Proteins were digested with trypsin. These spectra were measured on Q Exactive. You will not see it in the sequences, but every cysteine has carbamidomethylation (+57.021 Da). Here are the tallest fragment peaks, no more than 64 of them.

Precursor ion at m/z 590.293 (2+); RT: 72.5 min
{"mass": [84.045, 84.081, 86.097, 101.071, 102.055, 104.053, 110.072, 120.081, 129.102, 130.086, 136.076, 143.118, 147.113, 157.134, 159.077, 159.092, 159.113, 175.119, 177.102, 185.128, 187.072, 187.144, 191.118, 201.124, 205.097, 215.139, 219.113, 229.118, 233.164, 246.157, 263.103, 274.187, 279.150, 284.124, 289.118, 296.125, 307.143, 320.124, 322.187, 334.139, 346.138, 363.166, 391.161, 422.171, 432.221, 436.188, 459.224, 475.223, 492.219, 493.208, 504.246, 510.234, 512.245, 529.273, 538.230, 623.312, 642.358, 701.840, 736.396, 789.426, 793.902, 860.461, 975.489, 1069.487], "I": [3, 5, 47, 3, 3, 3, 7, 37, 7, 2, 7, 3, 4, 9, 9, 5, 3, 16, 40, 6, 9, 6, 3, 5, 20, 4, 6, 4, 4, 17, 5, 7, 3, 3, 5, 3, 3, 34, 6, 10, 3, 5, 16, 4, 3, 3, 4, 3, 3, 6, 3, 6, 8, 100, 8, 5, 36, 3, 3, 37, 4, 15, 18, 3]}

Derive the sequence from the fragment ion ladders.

The precursor is at m/z 590.293, its charge is 2+, and its neutral mass is 1178.571 Da.

Reading the y ions from the C-terminus, with water plus a proton (19.018) as the start:
y1 175.119: +156.101 = R
y2 246.157: +71.038 = A
y ion 432.221: +186.064 = a gap that fits W, or A + D, or E + G (order open)
y ion 529.273: +97.052 = P
y ion 642.358: +113.085 = L/I
y ion 789.426: +147.068 = F
y ion 860.461: +71.035 = A
y ion 975.489: +115.028 = D
MH+ exceeds the last y ion by 204.09, corresponding to a gap that fits F + G (order open)

b ladder as read from the N-terminus, with a proton (1.007) as the base:
b2 205.097: +204.090 = a gap that fits F + G (order open)
b3 320.124: +115.027 = D
b4 391.161: +71.037 = A
b5 538.230: +147.069 = F

That gives [gap 204.090]DAFLP[gap 186.064]AR; these steps do not settle the rest. Each L may be isoleucine.

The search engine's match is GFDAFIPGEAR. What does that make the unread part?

GF accounts for the 204.090 gap (calc. 204.090).
GE accounts for the 186.064 gap (calc. 186.064).
The whole peptide comes to 1178.572 Da, against 1178.571 measured.

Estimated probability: 99%
Peak labels: 84.05 -> E-H2O immonium | 86.10 -> L/I immonium | 102.06 -> E immonium | 120.08 -> F immonium | 159.08 -> int DA-CO | 175.12 -> y(1) | 177.10 -> a(2) | 187.07 -> int DA | 191.12 -> int AF-CO | 205.10 -> b(2) | 219.11 -> int AF | 246.16 -> y(2) | 263.10 -> int FD | 284.12 -> int PGE | 320.12 -> b(3) | 334.14 -> int FDA | 363.17 -> a(4) | 391.16 -> b(4) | 432.22 -> y(4) | 510.23 -> a(5) | 512.25 -> y(5)-NH3 | 529.27 -> y(5) | 538.23 -> b(5) | 642.36 -> y(6) | 789.43 -> y(7) | 860.46 -> y(8) | 975.49 -> y(9)